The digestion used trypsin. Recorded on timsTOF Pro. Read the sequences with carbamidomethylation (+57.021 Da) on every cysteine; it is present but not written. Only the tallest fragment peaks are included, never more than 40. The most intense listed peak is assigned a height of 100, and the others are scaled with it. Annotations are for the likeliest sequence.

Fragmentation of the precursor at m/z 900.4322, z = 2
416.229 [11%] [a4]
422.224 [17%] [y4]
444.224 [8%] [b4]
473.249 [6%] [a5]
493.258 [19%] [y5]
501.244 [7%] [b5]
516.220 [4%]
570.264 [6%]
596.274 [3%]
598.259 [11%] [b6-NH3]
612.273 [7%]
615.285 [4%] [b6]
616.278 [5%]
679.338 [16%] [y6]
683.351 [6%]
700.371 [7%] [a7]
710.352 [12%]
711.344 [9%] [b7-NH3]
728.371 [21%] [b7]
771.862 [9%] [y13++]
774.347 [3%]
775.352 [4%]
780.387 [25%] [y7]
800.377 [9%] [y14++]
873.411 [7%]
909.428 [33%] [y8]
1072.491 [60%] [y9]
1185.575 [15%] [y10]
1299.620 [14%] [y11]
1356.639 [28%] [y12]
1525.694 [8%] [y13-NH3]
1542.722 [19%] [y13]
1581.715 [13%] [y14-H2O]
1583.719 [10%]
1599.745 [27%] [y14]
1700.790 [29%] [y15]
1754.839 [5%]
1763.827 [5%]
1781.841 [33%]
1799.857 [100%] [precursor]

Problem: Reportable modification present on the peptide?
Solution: The answer is no.

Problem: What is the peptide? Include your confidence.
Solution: VTGWGNLYETWASSTK
Reliability: near certain
Alternative assignments: none close

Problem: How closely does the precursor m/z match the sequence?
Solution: m/z (calc) = 900.4336; error = -1.5 ppm.